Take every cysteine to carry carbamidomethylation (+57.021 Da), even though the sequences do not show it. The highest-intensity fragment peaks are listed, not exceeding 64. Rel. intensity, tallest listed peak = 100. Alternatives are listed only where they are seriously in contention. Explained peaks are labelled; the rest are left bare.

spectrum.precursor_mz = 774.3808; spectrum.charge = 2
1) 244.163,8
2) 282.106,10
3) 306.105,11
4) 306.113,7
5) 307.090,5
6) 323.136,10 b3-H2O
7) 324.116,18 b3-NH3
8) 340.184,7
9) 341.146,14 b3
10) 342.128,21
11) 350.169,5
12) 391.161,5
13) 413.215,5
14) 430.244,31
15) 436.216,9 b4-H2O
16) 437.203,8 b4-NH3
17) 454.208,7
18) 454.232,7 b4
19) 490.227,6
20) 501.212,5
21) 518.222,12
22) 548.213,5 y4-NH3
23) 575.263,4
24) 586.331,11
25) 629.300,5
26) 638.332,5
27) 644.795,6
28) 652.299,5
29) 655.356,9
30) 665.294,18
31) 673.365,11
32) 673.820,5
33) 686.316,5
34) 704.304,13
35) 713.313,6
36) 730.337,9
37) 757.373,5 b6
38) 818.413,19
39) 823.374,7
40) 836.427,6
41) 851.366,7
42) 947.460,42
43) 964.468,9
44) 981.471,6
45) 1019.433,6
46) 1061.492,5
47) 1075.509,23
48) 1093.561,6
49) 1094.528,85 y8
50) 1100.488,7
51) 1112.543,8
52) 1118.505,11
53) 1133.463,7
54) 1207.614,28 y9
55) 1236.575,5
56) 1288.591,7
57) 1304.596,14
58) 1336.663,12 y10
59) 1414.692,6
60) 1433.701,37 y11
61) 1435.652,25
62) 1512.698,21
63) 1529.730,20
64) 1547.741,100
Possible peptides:
1) NPELRM(ox)LICEEK [0.85]
2) none of these [0.15]
Modified residues: oxidation on M6
Calculated monoisotopic mass: 1546.7483 Da
Explained intensity: 28%
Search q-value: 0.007
Neutral mass: 1546.747 Da
Residues whose order the peaks leave open: R5-M6, L7-K12

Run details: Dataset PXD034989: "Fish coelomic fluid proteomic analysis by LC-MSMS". Digestion was done with trypsin. Spectra from timsTOF Pro.